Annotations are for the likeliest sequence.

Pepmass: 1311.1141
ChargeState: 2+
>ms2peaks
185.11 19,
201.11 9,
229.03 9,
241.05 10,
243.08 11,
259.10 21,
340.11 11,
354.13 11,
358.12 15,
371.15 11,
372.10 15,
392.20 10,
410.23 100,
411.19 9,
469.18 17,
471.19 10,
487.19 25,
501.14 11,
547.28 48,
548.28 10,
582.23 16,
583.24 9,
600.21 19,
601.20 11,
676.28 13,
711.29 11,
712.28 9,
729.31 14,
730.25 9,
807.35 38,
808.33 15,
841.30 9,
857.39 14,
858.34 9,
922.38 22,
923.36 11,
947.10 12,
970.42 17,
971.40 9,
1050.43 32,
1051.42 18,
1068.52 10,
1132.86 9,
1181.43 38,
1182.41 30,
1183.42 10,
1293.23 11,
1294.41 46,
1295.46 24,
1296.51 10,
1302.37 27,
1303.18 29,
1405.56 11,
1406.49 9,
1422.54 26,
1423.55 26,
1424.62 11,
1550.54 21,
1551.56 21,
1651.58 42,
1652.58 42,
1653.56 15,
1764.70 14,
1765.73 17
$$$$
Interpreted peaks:
y1	185.11
y3	410.23
y4	547.28
y5	676.28
y6	807.35
y7	922.38
y8	1050.43
y9	1181.43
y10	1294.41
y11	1422.54
y12	1550.54
y13	1651.58
y14	1764.70
y15²⁺	947.10
b2	229.03
b3	358.12
b4	487.19
b5	600.21
b6	729.31
b7	857.39
b8	970.42
y3-H2O	392.20
y11-NH3	1405.56
b3-H2O	340.11
b4-H2O	469.18
b5-H2O	582.23
b6-H2O	711.29
a2	201.11
precursor-H2O²⁺	1302.37
y3 iso1	411.19
y4 iso1	548.28
y6 iso1	808.33
b7 iso1	858.34
y7 iso1	923.36
b8 iso1	971.40
y8 iso1	1051.42
y9 iso1	1182.41
y10 iso1	1295.46
y11-NH3 iso1	1406.49
y11 iso1	1423.55
y12 iso1	1551.56
y13 iso1	1652.58
y14 iso1	1765.73
Candidate sequences:
1) EVEELEQLTQQLMQDMEHPQR[Label:13C(6)15N(4)] 99%
Molecular formula: C102[13C]6H175N27[15N]4O40S2
Bond coverage: 18 of 20
Protein match: Zyxin (ZYX, Q15942)
Residues: 355-375
Neutral mass: 2620.214 Da
Residues whose order the peaks leave open: E1-V2, P19-Q20

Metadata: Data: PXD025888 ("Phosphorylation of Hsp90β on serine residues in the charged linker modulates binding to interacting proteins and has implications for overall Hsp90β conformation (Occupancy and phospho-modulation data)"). Source organism: Homo sapiens. Data were collected on Orbitrap Fusion. Fragment tolerance: 0.5 m/z.